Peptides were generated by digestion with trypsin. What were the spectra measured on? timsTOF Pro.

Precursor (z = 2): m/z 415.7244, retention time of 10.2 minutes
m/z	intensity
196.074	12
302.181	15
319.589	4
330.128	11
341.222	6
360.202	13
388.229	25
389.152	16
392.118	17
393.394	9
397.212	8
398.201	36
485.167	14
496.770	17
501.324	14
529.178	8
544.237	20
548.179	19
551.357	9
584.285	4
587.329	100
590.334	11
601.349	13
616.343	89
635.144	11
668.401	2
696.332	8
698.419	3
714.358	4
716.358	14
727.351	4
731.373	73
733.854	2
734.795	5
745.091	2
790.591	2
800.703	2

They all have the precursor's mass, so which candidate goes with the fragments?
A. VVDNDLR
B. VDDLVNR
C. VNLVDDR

VDDLVNR, labeled B. The b and y ions that match come to 1 for A, 5 for B and 1 for C.

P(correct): 0.95
Identified fragments: y(3) = 388.229, y(4) = 501.324, y(5) = 616.343, y(6) = 731.373, b(3) = 330.128